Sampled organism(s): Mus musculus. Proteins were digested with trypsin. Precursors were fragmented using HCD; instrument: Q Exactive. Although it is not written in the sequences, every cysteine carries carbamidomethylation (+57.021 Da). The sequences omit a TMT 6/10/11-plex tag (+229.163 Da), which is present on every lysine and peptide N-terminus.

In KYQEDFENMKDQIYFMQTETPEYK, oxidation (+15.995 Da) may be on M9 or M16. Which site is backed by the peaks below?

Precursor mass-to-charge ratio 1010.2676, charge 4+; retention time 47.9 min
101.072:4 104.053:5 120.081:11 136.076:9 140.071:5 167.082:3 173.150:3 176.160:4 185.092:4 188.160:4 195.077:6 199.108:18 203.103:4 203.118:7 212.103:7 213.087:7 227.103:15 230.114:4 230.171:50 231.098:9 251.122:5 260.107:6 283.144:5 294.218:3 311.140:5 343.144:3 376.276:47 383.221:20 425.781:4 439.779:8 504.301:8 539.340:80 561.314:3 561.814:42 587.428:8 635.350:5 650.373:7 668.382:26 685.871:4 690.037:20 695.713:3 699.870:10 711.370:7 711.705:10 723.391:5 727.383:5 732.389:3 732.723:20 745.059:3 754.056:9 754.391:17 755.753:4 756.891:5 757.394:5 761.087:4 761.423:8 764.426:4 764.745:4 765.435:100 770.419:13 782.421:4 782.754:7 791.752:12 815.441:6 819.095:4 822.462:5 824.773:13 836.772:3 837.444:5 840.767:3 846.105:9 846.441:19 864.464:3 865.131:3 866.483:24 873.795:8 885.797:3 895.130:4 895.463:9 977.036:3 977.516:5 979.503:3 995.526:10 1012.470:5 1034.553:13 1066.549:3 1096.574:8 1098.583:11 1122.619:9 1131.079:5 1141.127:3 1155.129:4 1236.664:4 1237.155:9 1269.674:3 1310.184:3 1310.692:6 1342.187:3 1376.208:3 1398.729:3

b12 3+ at 754.056, b13 3+ at 791.752 and b14 3+ at 846.105 can be matched with the modification on M9, but not with it on M16. KYQEDFENM(+15.99)KDQIYFMQTETPEYK, modified at M9.

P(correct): 95%
Ions assigned: 376.276 (y1); 539.340 (y2); 668.382 (y3); 765.435 (y4); 383.221 (y4 2+); 866.483 (y5); 995.526 (y6); 1096.574 (y7); 587.428 (b1); 294.218 (b1 2+); 439.779 (b3 2+); 504.301 (b4 2+); 1122.619 (b5); 561.814 (b5 2+); 635.350 (b6 2+); 1398.729 (b7); 699.870 (b7 2+); 756.891 (b8 2+); 1066.549 (b11 2+); 711.370 (b11 3+); 754.056 (b12 3+); 791.752 (b13 3+); 846.105 (b14 3+); 1342.187 (b15 2+); 895.130 (b15 3+); 650.373 (y3-H2O); 977.516 (y6-H2O); 199.108 (int(TP)); 203.103 (int(TE-CO)); 212.103 (int(QT-H2O)); 213.087 (int(TE-H2O)); 227.103 (int(PE)); 230.114 (int(QT)); 231.098 (int(TE)); 260.107 (int(MQ)); 283.144 (int(YF-CO)); 311.140 (int(YF)); 101.072 (immonium Q); 104.053 (immonium M); 120.081 (immonium F); 136.076 (immonium Y); 230.171 (cleaved tag); 711.705 (b11 3+ iso1); 754.391 (b12 3+ iso1); 757.394 (b8 2+ iso1); 846.441 (b14 3+ iso1); 895.463 (b15 3+ iso1)